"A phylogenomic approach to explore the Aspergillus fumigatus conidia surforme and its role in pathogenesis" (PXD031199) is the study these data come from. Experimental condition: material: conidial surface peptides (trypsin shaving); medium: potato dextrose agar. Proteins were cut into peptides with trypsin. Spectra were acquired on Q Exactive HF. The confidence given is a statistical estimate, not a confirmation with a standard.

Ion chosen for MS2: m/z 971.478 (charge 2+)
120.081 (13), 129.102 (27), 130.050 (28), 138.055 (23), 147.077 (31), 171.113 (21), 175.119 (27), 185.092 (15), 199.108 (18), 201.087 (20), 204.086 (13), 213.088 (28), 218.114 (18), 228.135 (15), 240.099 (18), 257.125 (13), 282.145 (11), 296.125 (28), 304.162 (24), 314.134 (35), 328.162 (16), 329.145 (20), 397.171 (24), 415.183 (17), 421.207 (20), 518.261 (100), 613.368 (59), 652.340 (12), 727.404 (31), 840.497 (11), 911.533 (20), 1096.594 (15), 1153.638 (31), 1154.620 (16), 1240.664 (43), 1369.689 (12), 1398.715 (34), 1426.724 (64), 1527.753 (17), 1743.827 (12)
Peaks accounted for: [(175.119, "y1 +R"), (304.162, "y2 +E"), (613.368, "y5 +PLV"), (727.404, "y6 +N"), (840.497, "y7 +L"), (911.533, "y8 +A"), (1096.594, "y10 +GQ"), (1153.638, "y11 +G"), (1240.664, "y12 +S"), (1369.689, "y13 +E"), (1426.724, "y14 +G"), (1527.753, "y15 +T"), (1743.827, "y17 +DT"), (199.108, "b2 +TP"), (314.134, "b3 +D"), (415.183, "b4 +T"), (296.125, "b3-H2O"), (397.171, "b4-H2O"), (171.113, "a2"), (185.092, "int PD-CO"), (213.088, "int PD"), (228.135, "int LN"), (257.125, "int GQA")]
Candidate: TPDTTGESGGQALNPLVER (near certain, 99%)
Modifications: none | Calculated monoisotopic mass: 1940.9439 Da | Intensity explained: 58% | Bonds covered: 14 of 18 | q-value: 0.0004 | Source protein: Uncharacterized protein (CNMCM8927_006327, A0AAN5YRN0) | Observed mass: 1940.941 Da | Specificity: one end was not made by the enzyme